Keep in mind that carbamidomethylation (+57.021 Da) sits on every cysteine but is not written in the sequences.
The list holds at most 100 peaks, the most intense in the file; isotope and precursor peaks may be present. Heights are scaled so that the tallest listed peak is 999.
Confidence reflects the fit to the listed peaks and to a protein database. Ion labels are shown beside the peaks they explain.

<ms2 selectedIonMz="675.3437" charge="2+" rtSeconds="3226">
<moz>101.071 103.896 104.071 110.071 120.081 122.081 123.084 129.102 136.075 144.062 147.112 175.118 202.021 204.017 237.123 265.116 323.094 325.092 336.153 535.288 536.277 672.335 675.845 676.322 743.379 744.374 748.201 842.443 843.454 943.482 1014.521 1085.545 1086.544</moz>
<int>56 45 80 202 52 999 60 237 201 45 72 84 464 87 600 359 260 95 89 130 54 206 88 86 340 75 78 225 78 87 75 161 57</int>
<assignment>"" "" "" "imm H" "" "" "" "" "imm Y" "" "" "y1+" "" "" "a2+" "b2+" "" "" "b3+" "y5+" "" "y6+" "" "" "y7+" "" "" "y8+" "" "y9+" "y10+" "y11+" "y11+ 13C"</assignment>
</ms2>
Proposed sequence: TYAATVAHSVSSR
How sure: firm
Mods: none
Calculated mass: 1348.6735 Da
Matched intensity: 48%
Order not shown by the fragments: T1-Y2, S9-S12

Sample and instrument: Experimental condition: organism: marine phytoplankton community (marine metagenome); material: seawater particulate biomass on GFF filter; setting: coastal Antarctic surface ocean, shipboard incubation; treatment: iron + zinc. The protease used was trypsin. Mass spectrometer: Orbitrap Fusion.